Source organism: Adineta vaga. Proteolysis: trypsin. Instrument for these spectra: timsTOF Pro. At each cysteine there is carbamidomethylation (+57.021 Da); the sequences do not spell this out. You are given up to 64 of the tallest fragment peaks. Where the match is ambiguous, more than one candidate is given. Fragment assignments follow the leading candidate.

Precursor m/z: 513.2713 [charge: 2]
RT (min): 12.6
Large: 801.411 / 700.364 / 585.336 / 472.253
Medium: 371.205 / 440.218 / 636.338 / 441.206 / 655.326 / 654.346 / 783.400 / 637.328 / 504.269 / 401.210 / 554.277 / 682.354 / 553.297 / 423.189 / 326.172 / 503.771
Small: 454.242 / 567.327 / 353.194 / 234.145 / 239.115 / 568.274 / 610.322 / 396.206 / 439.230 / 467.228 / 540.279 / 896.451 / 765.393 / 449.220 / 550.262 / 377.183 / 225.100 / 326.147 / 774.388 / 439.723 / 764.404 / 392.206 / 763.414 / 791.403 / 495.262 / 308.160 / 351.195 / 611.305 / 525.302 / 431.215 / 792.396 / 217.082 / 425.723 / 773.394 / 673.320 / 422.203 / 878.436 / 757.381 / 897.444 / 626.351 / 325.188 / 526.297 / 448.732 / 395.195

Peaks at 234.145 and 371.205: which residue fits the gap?
The residue matching the gap of 137.060 is histidine (H), residue mass 137.059.

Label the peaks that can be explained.
234.145 is y2+; 371.205 is y3+; 472.253 is y4+; 585.336 is y5+; 700.364 is y6+; 801.411 is y7+; 401.210 is y7++; 326.172 is b3+; 554.277 is b5+; 655.326 is b6+; 792.396 is b7+; 440.218 is b8++; 353.194 is y3-H2O+; 454.242 is y4-H2O+; 567.327 is y5-H2O+; 682.354 is y6-H2O+; 783.400 is y7-H2O+; 392.206 is y7-H2O++; 308.160 is b3-H2O+; 423.189 is b4-H2O+; 637.328 is b6-H2O+; 774.388 is b7-H2O+; 431.215 is b8-H2O++; 504.269 is precursor-H2O++; 217.082 is internal TD; 225.100 is internal HS; 239.115 is internal TH; 326.147 is internal THS; 439.230 is internal LTHS; 467.228 is internal DLTH

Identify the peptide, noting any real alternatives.
[-17.0265]-QITDLTHSK [99%]

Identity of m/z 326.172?
m/z 326.172 is labelled b3+, which refers to the first 3 residues (QIT), charge 1+.

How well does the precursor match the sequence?
With a calculated m/z of 513.2667, the error comes to +8.9 ppm.

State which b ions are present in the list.
b3, b5, b6, b7 and b8.

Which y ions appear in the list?
y2, y3, y4, y5, y6 and y7.